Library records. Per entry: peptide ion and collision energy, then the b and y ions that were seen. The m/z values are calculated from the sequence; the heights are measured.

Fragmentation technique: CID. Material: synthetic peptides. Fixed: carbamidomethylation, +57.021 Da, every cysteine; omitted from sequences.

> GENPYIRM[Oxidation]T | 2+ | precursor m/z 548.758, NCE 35
> 187.071;8 b2
> 267.101;3 y2
> 301.114;15 b3
> 350.178;2 y5++
> 398.167;2 b4
> 398.705;17 y6++
> 423.202;56 y3
> 455.726;100 y7++
> 489.229;31 b8++
> 536.286;13 y4
> 561.230;3 b5
> 674.314;28 b6
> 699.349;7 y5
> 796.402;78 y6
> 830.416;5 b7
> 910.445;13 y7
> 977.451;1 b8

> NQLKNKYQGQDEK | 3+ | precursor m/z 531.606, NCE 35
> 243.109;7 b2
> 276.155;29 y2
> 356.193;6 b3
> 391.182;1 y3
> 434.196;5 y7++
> 445.248;3 b7++
> 484.288;2 b4
> 509.277;6 b8++
> 555.265;7 y9++
> 576.262;8 y5
> 601.817;1 b10++
> 619.312;11 y10++
> 659.331;100 b11++
> 675.854;37 y11++
> 704.321;3 y6
> 723.852;3 b12++
> 726.426;5 b6
> 739.884;1 y12++

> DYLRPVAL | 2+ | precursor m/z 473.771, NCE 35
> 203.139;18 y2
> 279.098;49 b2
> 372.706;2 b6++
> 392.182;19 b3
> 399.260;51 y4
> 408.224;45 b7++
> 416.258;3 y7++
> 548.283;47 b4
> 555.361;47 y5
> 668.445;100 y6
> 744.404;33 b6
> 815.441;57 b7

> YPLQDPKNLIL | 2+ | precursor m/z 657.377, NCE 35
> 245.186;7 y2
> 261.123;4 b2
> 300.708;2 y5++
> 358.270;1 y3
> 374.207;10 b3
> 421.724;4 b7++
> 470.777;5 y8++
> 478.745;6 b8++
> 502.266;21 b4
> 527.319;6 y9++
> 535.287;28 b9++
> 575.845;11 y10++
> 591.830;75 b10++
> 600.408;13 y5
> 617.293;100 b5
> 697.461;56 y6
> 714.346;3 b6
> 812.488;8 y7
> 842.441;17 b7
> 940.546;8 y8
> 956.484;7 b8
> 1053.630;8 y9
> 1069.568;22 b9
> 1182.652;4 b10

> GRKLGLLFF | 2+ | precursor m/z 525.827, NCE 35
> 166.086;5 y1
> 214.130;1 b2
> 313.155;38 y2
> 342.225;4 b3
> 369.753;15 b7++
> 426.239;2 y3
> 443.287;100 b8++
> 455.309;6 b4
> 497.316;2 y8++
> 512.330;2 b5
> 625.414;24 b6
> 738.498;56 b7
> 837.523;2 y7
> 885.567;7 b8